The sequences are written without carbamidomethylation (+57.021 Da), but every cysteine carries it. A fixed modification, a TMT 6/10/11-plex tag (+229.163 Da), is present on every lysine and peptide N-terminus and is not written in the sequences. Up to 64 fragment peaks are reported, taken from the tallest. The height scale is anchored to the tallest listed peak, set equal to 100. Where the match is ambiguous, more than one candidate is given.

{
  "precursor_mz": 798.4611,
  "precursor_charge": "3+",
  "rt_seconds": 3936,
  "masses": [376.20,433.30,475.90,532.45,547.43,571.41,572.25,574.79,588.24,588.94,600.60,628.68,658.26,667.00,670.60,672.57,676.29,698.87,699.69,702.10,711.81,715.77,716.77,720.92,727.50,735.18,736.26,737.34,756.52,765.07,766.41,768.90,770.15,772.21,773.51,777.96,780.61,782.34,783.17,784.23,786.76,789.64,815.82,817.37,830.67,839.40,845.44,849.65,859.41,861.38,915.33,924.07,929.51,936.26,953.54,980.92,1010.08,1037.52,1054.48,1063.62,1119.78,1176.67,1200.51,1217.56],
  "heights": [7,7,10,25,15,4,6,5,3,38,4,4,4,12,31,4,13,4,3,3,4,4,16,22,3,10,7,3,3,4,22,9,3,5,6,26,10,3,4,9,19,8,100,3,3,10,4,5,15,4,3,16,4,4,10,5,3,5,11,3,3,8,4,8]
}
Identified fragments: [(376.20, "y1"), (433.30, "y2"), (475.90, "b4 2+"), (532.45, "b5 2+"), (547.43, "y3"), (588.94, "b6 2+"), (670.60, "b7 2+"), (676.29, "y4"), (720.92, "b8 2+"), (768.90, "b9-H2O 2+"), (777.96, "b9 2+"), (839.40, "y5"), (849.65, "b3"), (859.41, "b10 2+"), (924.07, "b11 2+"), (953.54, "y6"), (1054.48, "y7"), (1063.62, "b5"), (1176.67, "b6"), (1217.56, "y8")]
Hits:
- KYVTLIYTNYENGK	0.99
Chemical formula: C103[13C]12H180N21[15N]3O30 | Monoisotopic mass: 2392.3611 Da | Explained intensity: 46% | Backbone bonds with an ion: 11 of 13 | Protein match: Glutathione S-transferase P 1 (Gstp1, P19157) | Location: 103-116 | Taxon: Mus musculus | Specificity: one end was not made by the enzyme

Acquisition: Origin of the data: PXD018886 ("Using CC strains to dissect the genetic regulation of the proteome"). Source species: Mus musculus. Liver lysed in urea/EPPS, reduced, alkylated, Lys-C/trypsin digested, TMT11plex labelled with pooled reference channel, basic pH reversed-phase fractionation (12 of 24 fractions), nanoLC on Accucore C18, Orbitrap Fusion Lumos SPS-MS3. The sample: material: liver; strain: Collaborative Cross inbred strains (mixed); mixed: 10 Collaborative Cross mice of both sexes plus pooled reference channel. Proteolysis: trypsin. Recorded with CID fragmentation (instrument: Orbitrap Fusion Lumos). The fragment scans are low resolution (about ±0.5 m/z).